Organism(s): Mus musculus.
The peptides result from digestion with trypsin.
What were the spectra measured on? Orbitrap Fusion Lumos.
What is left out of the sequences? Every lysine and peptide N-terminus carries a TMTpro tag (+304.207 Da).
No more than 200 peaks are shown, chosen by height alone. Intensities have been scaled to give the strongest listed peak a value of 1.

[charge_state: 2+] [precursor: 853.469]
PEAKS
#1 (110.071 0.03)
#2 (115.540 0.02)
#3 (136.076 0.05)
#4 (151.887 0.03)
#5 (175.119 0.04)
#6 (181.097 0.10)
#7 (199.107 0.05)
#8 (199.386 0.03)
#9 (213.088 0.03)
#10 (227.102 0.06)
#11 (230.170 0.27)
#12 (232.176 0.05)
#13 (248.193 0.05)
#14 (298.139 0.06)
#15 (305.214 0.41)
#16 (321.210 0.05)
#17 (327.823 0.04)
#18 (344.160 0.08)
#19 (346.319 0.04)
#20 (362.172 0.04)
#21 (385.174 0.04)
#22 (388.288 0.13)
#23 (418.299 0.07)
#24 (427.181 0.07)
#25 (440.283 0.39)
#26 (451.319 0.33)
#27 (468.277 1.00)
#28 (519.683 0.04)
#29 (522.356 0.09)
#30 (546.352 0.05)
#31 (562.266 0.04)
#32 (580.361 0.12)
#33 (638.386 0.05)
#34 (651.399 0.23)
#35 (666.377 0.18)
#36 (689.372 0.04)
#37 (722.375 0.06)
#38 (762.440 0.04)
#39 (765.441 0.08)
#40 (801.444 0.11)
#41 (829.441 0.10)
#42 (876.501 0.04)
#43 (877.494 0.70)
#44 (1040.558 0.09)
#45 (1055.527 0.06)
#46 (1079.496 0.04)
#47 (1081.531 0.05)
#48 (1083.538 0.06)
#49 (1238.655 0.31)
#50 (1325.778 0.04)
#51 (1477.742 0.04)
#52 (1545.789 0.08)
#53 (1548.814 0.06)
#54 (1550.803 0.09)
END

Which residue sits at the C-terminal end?
Lysine, symbol K.

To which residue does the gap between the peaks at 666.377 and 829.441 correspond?
Observed 163.064, residue mass 163.063, matched to tyrosine (Y).

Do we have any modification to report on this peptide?
None to report.

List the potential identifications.
YPTYPEAEK (99%)

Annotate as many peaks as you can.
136.076 (Imm-Y); 181.097 (internal PT-H2O); 199.107 (internal PT); 227.102 (internal PE); 298.139 (internal PEA); 305.214 (intact tag); 344.160 (internal PTY-H2O); 362.172 (internal PTY); 427.181 (internal PEAE); 440.283 (a1); 451.319 (y1); 468.277 (b1); 580.361 (y2); 638.386 (a3); 651.399 (y3); 666.377 (b3); 801.444 (a4); 829.441 (b4); 877.494 (y5); 1040.558 (y6); 1055.527 (b6); 1238.655 (y8)

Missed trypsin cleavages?
Missed cleavages: none.

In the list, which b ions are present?
b1, b3, b4 and b6.